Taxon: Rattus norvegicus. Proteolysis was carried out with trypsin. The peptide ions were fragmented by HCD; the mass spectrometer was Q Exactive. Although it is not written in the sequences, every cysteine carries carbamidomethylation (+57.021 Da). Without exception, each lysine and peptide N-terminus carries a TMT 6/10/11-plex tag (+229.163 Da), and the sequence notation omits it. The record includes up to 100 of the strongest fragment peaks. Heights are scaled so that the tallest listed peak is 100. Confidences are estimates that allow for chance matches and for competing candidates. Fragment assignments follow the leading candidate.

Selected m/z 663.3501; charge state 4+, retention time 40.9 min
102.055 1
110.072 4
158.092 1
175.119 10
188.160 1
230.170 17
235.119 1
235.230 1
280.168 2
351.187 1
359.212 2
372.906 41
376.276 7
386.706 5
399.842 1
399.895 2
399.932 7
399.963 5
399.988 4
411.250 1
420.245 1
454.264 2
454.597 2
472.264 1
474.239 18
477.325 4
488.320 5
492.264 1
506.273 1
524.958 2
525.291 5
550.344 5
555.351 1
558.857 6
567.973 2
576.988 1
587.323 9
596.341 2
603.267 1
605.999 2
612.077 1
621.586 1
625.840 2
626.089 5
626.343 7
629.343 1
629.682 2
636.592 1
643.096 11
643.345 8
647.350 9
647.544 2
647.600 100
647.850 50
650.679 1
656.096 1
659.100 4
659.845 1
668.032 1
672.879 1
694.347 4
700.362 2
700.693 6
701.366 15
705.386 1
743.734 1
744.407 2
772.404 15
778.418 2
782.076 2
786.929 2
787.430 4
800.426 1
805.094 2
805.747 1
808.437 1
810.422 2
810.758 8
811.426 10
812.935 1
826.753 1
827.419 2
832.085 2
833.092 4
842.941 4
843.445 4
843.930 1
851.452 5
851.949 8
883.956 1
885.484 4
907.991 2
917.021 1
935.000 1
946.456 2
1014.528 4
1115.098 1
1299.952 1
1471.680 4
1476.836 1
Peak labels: y(1) +R at 175.119; y(4) +LIS at 488.320; y(7)²⁺ +KRD at 558.857; y(7)³⁺ at 372.906; y(8)³⁺ +D at 411.250; y(9)³⁺ +E at 454.264; y(14)³⁺ at 650.679; b(1) +E at 359.212; b(2) +D at 474.239; b(3) +I at 587.323; b(4) +N at 701.366; b(5) +A at 772.404; b(6) +I at 885.484; b(7) +E at 1014.528; y(1)-NH3 at 158.092; y(7)-NH3²⁺ at 550.344; y(11)-NH3²⁺ at 810.422; a(5) at 744.407; precursor-CH4SO⁴⁺ at 647.350; precursor-NH3⁴⁺ at 659.100; imm(E) at 102.055; whole tag at 230.170; y(9)³⁺ iso1 at 454.597
First choice: EDINAIEM(ox)EEDKRDLISR
Confidence: 99%
Also possible: none
Elemental formula: C105[13C]8H190N28[15N]2O40S; Precursor error: +1.0 ppm; Share of listed intensity explained: 33%; Neutral mass: 2649.371 Da